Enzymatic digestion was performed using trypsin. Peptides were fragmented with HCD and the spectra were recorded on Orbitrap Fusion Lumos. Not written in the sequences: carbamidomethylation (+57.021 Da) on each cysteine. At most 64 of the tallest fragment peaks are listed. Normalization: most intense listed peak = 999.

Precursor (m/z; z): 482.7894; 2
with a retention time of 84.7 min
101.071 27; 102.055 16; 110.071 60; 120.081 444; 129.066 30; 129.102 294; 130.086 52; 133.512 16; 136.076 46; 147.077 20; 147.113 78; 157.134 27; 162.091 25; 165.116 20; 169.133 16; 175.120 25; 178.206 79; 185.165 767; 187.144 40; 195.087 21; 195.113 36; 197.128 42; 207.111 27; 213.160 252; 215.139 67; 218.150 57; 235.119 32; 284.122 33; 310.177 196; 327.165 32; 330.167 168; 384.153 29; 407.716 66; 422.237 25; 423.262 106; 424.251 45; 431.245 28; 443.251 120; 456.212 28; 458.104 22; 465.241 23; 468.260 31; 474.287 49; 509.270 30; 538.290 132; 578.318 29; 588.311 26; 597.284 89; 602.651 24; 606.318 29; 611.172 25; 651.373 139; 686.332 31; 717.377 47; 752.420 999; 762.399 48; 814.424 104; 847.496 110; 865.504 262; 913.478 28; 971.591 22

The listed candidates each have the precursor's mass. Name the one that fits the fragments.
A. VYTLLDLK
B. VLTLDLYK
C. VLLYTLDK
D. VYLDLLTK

Choice B, VLTLDLYK. b and y ion matches: 2 for A, 8 for B, 4 for C and 2 for D.

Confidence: 99%
Annotation: {"y1": 147.113, "y2": 310.177, "y3": 423.262, "y4": 538.290, "y5": 651.373, "y6": 752.420, "y7": 865.504, "b2": 213.160, "y1-H2O": 129.102, "y1-NH3": 130.086, "y7-H2O": 847.496, "y7-H2O++": 424.251, "a2": 185.165, "int(LT-CO)": 187.144, "int(LT-H2O)": 197.128, "int(LT)": 215.139, "int(TLD)": 330.167, "int(LTLD)": 443.251, "immonium Y": 136.076}